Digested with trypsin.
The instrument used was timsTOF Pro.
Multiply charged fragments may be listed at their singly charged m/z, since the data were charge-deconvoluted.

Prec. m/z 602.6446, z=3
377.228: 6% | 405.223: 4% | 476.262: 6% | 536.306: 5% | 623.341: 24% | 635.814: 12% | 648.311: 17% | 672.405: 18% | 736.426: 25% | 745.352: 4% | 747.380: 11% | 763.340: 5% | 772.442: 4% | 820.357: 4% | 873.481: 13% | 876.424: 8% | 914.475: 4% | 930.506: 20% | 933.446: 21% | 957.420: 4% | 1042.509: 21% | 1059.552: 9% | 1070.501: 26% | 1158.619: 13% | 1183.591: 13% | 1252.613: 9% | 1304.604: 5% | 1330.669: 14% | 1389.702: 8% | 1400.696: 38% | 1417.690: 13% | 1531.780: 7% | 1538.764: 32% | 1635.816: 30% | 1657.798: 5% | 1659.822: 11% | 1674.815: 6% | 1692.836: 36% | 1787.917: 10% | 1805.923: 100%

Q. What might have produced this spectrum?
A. LGPHAGDVEGHLSFLEK (high, 99%)

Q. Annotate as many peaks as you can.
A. a4+ at 377.23 | b4+ at 405.22 | b5+ at 476.26 | y4+ at 536.31 | y5+ at 623.34 | b13++ at 635.81 | b7+ at 648.31 | y6+ at 736.43 | b8+ at 747.38 | y7+ at 873.48 | b9+ at 876.42 | y8+ at 930.51 | b10+ at 933.45 | a11+ at 1042.51 | y9+ at 1059.55 | b11+ at 1070.50 | y10+ at 1158.62 | b12+ at 1183.59 | b13-H2O+ at 1252.61 | y12+ at 1330.67 | a14+ at 1389.70 | b14+ at 1417.69 | y14+ at 1538.76 | y15+ at 1635.82 | b16+ at 1659.82 | y16-H2O+ at 1674.82 | y16+ at 1692.84 | parent+ at 1805.92

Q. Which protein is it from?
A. Apolipoprotein A-IV (APOA4, P06727), residues 329 to 345.